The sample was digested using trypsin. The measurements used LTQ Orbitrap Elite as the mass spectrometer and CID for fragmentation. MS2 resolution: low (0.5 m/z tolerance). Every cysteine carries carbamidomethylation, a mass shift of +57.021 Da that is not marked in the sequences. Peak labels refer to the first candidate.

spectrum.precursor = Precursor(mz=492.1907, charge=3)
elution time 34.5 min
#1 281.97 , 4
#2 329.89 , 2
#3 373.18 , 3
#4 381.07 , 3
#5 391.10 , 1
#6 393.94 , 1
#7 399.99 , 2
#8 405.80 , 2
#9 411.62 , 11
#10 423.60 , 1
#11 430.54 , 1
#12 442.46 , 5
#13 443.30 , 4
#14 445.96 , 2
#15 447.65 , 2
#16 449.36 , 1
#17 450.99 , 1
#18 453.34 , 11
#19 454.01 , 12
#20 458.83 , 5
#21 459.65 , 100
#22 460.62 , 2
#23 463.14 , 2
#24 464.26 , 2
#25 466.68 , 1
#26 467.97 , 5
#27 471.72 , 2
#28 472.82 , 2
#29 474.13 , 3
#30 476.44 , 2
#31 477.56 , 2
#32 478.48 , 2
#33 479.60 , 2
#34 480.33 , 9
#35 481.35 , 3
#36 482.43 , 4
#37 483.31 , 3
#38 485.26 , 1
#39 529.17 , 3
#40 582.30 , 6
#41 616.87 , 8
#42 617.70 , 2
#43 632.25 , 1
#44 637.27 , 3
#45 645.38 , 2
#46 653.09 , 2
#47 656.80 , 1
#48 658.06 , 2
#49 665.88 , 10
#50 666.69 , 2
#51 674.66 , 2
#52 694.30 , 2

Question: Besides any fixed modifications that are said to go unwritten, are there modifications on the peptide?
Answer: Yes, modified as follows: phosphorylation on S3.

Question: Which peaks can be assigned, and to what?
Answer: 529.17 (y5), 373.18 (y7 2+ +SE), 582.30 (y11 2+), 665.88 (y12 2+ +S[+79.9663]), 616.87 (y12-H3PO4 2+), 411.62 (y12-H3PO4 3+), 645.38 (y13-H3PO4 2+), 453.34 (b10-H3PO4 2+), 459.65 (p-H3PO4 3+)

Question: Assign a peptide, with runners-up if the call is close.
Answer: SGS[+79.9663]GEMTSEGSHTK [fairly high]

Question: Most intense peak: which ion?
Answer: m/z 459.65 is assigned as p-H3PO4 3+, that is, the whole peptide after loss of phosphoric acid.

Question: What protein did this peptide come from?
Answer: Bridge-like lipid transfer protein family member 3B (Bltp3b, A2RSJ4), residues 986 to 999.